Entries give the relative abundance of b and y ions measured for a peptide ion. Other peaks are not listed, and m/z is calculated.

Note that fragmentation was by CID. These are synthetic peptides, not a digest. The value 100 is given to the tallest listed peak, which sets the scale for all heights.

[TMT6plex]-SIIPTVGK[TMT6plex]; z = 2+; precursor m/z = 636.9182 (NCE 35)
317.202=9 [b1]
376.276=3 [y1]
430.286=34 [b2]
433.297=14 [y2]
532.366=4 [y3]
543.370=72 [b3]
730.466=100 [y5]
741.471=3 [b5]
840.539=5 [b6]
843.550=17 [y6]
897.561=2 [b7]
956.634=8 [y7]

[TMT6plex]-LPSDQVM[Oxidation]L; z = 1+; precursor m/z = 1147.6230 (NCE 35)
343.254=7 [b1]
527.339=15 [b3]
642.366=100 [b4]
770.425=26 [b5]
805.376=63 [y7]
869.493=52 [b6]
1016.528=21 [b7]

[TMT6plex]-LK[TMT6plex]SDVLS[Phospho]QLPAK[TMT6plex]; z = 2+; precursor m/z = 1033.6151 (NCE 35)
343.254=2 [b1]
376.276=22 [y1]
447.313=3 [y2]
544.366=100 [y3]
557.865=1 [b6(2+)]
641.365=1 [b7(2+)]
657.450=21 [y4]
700.512=17 [b2]
761.936=4 [b9(2+)]
785.508=20 [y5]
787.544=10 [b3]
845.981=4 [b11(2+)]
862.492=5 [y11(2+)]
902.571=85 [b4]
952.507=11 [y6]
1001.640=30 [b5]
1065.591=4 [y7]
1114.724=25 [b6]
1164.659=18 [y8]
1279.686=4 [y9]
1366.718=4 [y10]
1409.781=2 [b8]
1522.865=33 [b9]
1690.954=5 [b11]

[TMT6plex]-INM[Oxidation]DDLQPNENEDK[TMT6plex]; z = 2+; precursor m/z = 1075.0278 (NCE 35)
343.254=8 [b1]
376.276=70 [y1]
457.297=9 [b2]
491.303=17 [y2]
601.796=3 [y8(2+)]
604.333=3 [b3]
620.345=9 [y3]
715.852=3 [y10(2+)]
719.360=34 [b4]
734.388=31 [y4]
834.386=73 [b5]
863.431=12 [y5]
903.904=2 [y13(2+)]
947.471=19 [b6]
977.474=9 [y6]
1172.582=2 [b8]
1202.585=12 [y8]
1286.625=3 [b9]
1315.669=100 [y9]
1415.667=15 [b10]
1430.696=60 [y10]
1529.710=3 [b11]
1545.723=8 [y11]
1658.753=9 [b12]
1692.758=7 [y12]
1773.780=34 [b13]
1806.801=8 [y13]

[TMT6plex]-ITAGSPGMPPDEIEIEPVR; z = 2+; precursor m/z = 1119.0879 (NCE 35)
343.254=6 [b1]
371.240=8 [y3]
444.302=9 [b2]
500.283=3 [y4]
515.339=13 [b3]
572.361=19 [b4]
613.367=12 [y5]
647.338=5 [y11(2+)]
659.393=42 [b5]
712.858=1 [y12(2+)]
742.409=4 [y6]
756.445=2 [b6]
789.895=3 [y14(2+)]
813.467=27 [b7]
855.493=11 [y7]
861.922=4 [y16(2+)]
897.441=2 [y17(2+)]
944.507=83 [b8]
984.536=49 [y8]
1041.560=5 [b9]
1099.563=6 [y9]
1138.613=2 [b10]
1196.616=7 [y10]
1253.640=25 [b11]
1293.668=100 [y11]
1382.682=6 [b12]
1424.709=4 [y12]
1481.730=5 [y13]
1495.766=3 [b13]
1578.783=52 [y14]
1624.809=3 [b14]
1665.815=6 [y15]
1722.837=11 [y16]
1737.893=4 [b15]
1793.874=6 [y17]
1866.936=7 [b16]
1894.922=10 [y18]

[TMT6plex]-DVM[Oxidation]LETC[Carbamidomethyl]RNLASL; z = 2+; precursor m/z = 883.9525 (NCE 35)
345.197=50 [b1]
444.266=25 [b2]
739.371=25 [b10(2+)]
774.889=100 [b11(2+)]
818.405=100 [b12(2+)]
833.430=50 [y7]
934.475=75 [y8]

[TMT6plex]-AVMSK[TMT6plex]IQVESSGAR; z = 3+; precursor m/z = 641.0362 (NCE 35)
301.207=16 [b1]
303.178=3 [y3]
390.210=3 [y4]
400.276=13 [b2]
473.751=13 [y9(2+)]
477.242=50 [y5]
488.307=42 [b5(2+)]
531.316=16 [b3]
544.849=50 [b6(2+)]
606.284=13 [y6]
608.878=100 [b7(2+)]
618.348=13 [b4]
652.380=5 [y10(2+)]
658.412=29 [b8(2+)]
695.896=13 [y11(2+)]
705.353=13 [y7]
722.934=55 [b9(2+)]
761.416=42 [y12(2+)]
766.450=13 [b10(2+)]
809.966=18 [b11(2+)]
810.951=42 [y13(2+)]
833.411=16 [y8]
838.476=29 [b12(2+)]
873.995=55 [b13(2+)]
946.495=11 [y9]

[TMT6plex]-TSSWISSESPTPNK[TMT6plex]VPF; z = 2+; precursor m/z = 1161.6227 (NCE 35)
505.282=2 [b3]
672.872=2 [y10(2+)]
691.361=7 [b4]
719.465=2 [y4]
804.445=10 [b5]
891.477=6 [b6]
909.485=1 [y14(2+)]
930.561=12 [y6]
953.001=1 [y15(2+)]
978.509=3 [b7]
981.023=76 [b14(2+)]
996.517=7 [y16(2+)]
1030.557=100 [b15(2+)]
1079.083=7 [b16(2+)]
1107.552=15 [b8]
1128.661=11 [y8]
1194.584=11 [b9]
1215.693=8 [y9]
1344.736=1 [y10]
1392.684=10 [b11]
1431.768=3 [y11]
1518.800=7 [y12]
1603.780=2 [b13]
1631.884=2 [y13]

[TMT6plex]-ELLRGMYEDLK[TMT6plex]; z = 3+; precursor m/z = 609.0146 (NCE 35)
359.213=5 [b1]
371.245=5 [b4(2+)]
376.276=12 [y1]
465.276=2 [b6(2+)]
472.297=4 [b2]
489.360=53 [y2]
542.781=2 [y7(2+)]
546.807=3 [b7(2+)]
585.381=5 [b3]
611.329=2 [b8(2+)]
620.831=5 [y8(2+)]
668.842=100 [b9(2+)]
677.374=3 [y9(2+)]
725.384=5 [b10(2+)]
733.429=15 [y4]
798.503=10 [b5]
896.493=4 [y5]
1084.555=4 [y7]
1336.677=3 [b9]

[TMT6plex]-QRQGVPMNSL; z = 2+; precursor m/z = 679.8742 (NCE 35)
219.134=2 [y2]
333.177=6 [y3]
358.229=5 [b1]
399.743=8 [b5(2+)]
448.269=12 [b6(2+)]
464.217=6 [y4]
513.789=9 [b7(2+)]
514.330=15 [b2]
561.270=60 [y5]
570.811=49 [b8(2+)]
614.327=100 [b9(2+)]
642.388=8 [b3]
660.339=3 [y6]
699.410=6 [b4]
717.360=2 [y7]
798.478=85 [b5]
845.419=2 [y8]
1001.520=7 [y9]
1026.572=6 [b7]
1140.615=2 [b8]

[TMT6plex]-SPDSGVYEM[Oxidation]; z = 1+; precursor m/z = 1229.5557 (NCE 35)
458.159=2 [y3]
529.282=56 [b3]
616.314=8 [b4]
673.335=13 [b5]
701.281=2 [y6]
772.404=43 [b6]
913.361=42 [y8]
935.467=36 [b7]
1064.510=100 [b8]